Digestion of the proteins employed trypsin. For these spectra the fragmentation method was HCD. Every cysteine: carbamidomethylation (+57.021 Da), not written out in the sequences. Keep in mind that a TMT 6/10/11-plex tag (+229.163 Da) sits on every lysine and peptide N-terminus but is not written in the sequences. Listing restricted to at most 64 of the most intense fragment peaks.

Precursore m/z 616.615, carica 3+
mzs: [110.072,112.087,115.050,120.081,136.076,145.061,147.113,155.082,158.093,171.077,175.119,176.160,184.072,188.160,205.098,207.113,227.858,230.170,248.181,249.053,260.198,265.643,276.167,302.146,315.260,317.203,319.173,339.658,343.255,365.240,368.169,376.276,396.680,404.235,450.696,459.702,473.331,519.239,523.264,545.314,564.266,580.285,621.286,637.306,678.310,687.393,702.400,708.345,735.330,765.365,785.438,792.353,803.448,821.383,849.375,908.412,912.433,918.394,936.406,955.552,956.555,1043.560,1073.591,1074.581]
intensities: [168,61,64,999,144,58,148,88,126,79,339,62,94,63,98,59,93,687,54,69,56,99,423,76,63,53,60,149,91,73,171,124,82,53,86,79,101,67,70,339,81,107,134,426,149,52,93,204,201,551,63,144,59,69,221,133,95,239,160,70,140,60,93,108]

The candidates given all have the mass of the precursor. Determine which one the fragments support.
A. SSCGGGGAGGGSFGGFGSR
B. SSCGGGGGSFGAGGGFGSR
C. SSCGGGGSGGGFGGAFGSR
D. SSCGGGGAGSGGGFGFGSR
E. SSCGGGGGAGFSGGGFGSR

Option B. Count the b and y ions that match: 11 for A, 17 for B, 11 for C, 10 for D and 13 for E.

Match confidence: almost certain
Fragment matches:
| m/z | ion |
|---|---|
| 112.087 | imm(R-NH3) |
| 115.050 | int(GG) |
| 120.081 | imm(F) |
| 145.061 | int(GS) |
| 158.093 | y(1)-NH3 |
| 175.119 | y(1) |
| 205.098 | int(FG) |
| 230.170 | intact tag |
| 302.146 | y(3)-NH3 |
| 317.203 | b(1) |
| 319.173 | y(3) |
| 404.235 | b(2) |
| 523.264 | y(5) |
| 564.266 | b(3) |
| 580.285 | y(6) |
| 621.286 | b(4) |
| 637.306 | y(7) |
| 678.310 | b(5) |
| 708.345 | y(8) |
| 735.330 | b(6) |
| 765.365 | y(9) |
| 792.353 | b(7) |
| 821.383 | a(8) |
| 849.375 | b(8) |
| 908.412 | a(9) |
| 912.433 | y(10) |
| 918.394 | b(9)-H2O |
| 936.406 | b(9) |